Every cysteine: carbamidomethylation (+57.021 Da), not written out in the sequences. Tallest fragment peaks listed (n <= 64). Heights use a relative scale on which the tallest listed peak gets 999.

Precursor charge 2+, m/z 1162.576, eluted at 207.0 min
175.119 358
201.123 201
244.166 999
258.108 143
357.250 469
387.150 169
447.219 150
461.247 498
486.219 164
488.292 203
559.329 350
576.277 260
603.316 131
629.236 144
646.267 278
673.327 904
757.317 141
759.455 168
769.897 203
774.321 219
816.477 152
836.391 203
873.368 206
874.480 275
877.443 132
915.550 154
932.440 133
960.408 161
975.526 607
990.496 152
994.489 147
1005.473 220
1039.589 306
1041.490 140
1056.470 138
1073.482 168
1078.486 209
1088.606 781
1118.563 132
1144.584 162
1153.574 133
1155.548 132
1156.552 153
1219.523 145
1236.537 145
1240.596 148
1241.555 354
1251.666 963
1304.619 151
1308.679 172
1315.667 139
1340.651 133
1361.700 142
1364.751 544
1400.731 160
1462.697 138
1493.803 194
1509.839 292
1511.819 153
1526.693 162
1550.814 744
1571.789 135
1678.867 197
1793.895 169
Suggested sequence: LSTDNDQGELYLTDTVAMLPK (confidence 0.99)
Mods: none; Formula: C100H162N24O37S; Matched intensity: 50%; Order taken from the database: L1-S2, T3-N5, T15-V16, P20-K21
Peak annotations:
| m/z | ion |
|---|---|
| 244.166 | y2 |
| 1251.666 | y11 |
| 1088.606 | y10 |
| 1550.814 | y14 |
| 975.526 | y9 |
| 1364.751 | y12 |
| 357.250 | y3 |
| 559.329 | y5 |
| 646.267 | b6 |
| 874.480 | y8 |
| 774.321 | b7 |
| 488.292 | y4 |
| 201.123 | b2 |
| 1678.867 | y15 |
| 1493.803 | y13 |
| 1793.895 | y16 |
| 759.455 | y7 |
| 1073.482 | b10 |
| 960.408 | b9 |
| 1219.523 | b11-NH3 |
| 1236.537 | b11 |
| 629.236 | b6-NH3 |
| 1153.574 | parent-H2O^2 |

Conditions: The enzyme used for digestion was trypsin. Measured on Q Exactive (HCD).